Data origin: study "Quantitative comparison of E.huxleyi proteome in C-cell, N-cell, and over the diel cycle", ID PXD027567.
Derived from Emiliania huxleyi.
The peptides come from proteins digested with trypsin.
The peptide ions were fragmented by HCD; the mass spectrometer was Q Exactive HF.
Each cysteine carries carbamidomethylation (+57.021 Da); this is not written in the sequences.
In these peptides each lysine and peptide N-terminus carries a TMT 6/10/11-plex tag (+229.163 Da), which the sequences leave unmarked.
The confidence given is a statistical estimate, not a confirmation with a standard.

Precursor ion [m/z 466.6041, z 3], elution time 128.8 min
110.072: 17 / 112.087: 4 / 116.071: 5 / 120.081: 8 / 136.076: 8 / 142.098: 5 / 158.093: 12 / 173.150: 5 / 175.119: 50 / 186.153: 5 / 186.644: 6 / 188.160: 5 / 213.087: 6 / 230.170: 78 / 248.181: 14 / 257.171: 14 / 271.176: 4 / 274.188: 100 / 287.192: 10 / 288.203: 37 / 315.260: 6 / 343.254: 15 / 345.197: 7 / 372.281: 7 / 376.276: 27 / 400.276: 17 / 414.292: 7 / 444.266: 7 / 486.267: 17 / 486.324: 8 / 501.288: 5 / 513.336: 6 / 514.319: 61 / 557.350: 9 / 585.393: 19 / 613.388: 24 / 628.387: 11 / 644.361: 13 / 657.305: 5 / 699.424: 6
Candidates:
1) GINVLADPDVR | 0.99
PTMs: only the fixed ones
Elemental formula: C58[13C]4H105N16[15N]O19
Calculated monoisotopic mass: 1396.7877 Da
Mass error: +2.0 ppm
Intensity explained: 62%
Bonds covered: 7 of 10
Annotated peaks:
  175.119 y1
  274.188 y2
  486.267 y4
  287.192 b1
  400.276 b2
  514.319 b3
  613.388 b4
  158.093 y1-NH3
  372.281 a2
  486.324 a3
  585.393 a4
  213.087 internal DP
  112.087 immonium R-NH3
  230.170 cleaved tag